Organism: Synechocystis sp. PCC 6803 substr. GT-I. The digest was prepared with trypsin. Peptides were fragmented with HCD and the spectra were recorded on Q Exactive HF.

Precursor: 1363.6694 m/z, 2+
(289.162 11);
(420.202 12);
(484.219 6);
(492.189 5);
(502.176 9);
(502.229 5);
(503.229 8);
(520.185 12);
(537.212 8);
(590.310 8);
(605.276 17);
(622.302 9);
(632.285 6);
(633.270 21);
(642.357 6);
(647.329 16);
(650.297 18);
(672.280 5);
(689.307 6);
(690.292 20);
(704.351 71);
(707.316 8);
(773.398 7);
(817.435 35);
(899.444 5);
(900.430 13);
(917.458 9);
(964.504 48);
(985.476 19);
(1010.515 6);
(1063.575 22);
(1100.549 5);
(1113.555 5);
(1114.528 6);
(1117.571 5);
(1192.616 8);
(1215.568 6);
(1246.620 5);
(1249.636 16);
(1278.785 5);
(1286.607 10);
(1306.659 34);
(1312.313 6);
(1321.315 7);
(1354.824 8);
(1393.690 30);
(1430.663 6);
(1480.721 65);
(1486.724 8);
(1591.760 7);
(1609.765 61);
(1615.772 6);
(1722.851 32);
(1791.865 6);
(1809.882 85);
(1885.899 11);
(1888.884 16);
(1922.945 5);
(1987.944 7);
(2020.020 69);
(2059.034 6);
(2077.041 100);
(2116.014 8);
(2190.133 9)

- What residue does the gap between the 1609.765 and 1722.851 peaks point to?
  The difference is 113.086, which corresponds to leucine or isoleucine (L/I), residue mass 113.084.

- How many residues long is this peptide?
  Number of residues: 27.

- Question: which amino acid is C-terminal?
  Arginine, written R.

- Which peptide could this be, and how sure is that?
  - FGMSNLGPISLESSGGEVFLGGGLMNR: near certain

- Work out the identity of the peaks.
  y2 289.16 | y3 420.20 | b5-NH3 520.19 | b5 537.21 | y5 590.31 | a6 622.30 | b6-H2O 632.29 | b6-NH3 633.27 | y6 647.33 | b6 650.30 | b7-H2O 689.31 | b7-NH3 690.29 | y7 704.35 | b7 707.32 | y8 817.44 | b9-H2O 899.44 | b9-NH3 900.43 | b9 917.46 | y9 964.50 | y20++ 1010.52 | y10 1063.58 | b11-NH3 1100.55 | b11 1117.57 | y11 1192.62 | b12 1246.62 | y12 1249.64 | y13 1306.66 | y14 1393.69 | y15 1480.72 | y16-H2O 1591.76 | y16 1609.77 | y17 1722.85 | y18-H2O 1791.87 | y18 1809.88 | y20 2020.02 | y21-H2O 2059.03 | y21 2077.04 | y22 2190.13

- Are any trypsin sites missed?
  Missed cleavages: none.

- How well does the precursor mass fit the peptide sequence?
  The calculated m/z comes out at 1363.6675, for an error of +1.4 ppm.

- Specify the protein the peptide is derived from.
  ATP-dependent zinc metalloprotease FtsH 2 (ftsH2, Q55700), residues 526 to 552.